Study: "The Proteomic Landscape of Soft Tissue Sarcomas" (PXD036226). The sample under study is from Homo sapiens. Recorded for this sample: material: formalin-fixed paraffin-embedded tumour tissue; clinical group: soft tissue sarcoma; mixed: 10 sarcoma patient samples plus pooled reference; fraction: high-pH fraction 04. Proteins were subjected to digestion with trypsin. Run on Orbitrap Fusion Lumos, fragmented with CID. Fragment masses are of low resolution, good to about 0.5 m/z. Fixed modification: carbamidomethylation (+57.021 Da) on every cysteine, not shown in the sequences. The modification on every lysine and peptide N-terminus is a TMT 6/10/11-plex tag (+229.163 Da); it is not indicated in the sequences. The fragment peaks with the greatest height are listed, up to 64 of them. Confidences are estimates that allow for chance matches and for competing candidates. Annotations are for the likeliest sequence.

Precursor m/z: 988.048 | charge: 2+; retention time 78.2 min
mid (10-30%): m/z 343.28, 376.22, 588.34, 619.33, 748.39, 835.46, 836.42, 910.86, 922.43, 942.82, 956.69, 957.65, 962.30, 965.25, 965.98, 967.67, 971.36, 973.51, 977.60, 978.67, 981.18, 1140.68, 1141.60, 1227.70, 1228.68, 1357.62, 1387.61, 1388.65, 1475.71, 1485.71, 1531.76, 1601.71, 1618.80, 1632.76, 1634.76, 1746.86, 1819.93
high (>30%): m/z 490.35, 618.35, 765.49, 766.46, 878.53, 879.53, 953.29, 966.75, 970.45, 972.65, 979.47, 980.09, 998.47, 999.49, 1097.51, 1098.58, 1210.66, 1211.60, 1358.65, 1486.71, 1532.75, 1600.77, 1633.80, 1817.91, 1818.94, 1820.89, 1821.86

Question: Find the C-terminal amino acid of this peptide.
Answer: It is lysine (K).

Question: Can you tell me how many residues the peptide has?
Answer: A total of 13 residues.

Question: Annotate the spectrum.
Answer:
343.28  b1
376.22  y1
490.35  y2
588.34  b4
618.35  y3
619.33  y3 13C
748.39  b5
765.49  y4
766.46  y4 13C
835.46  b6
836.42  b6 13C
878.53  y5
977.60  y6
979.47  precursor-H2O 2+
998.47  b7
1097.51  b8
1140.68  y7
1210.66  b9
1227.70  y8
1357.62  b10
1387.61  y9
1485.71  b11
1531.76  y11
1632.76  y12

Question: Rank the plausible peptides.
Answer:
#1 LTGSCSYVLFQNK (secure)

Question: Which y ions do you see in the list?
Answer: y1, y2, y3, y4, y5, y6, y7, y8, y9, y11 and y12.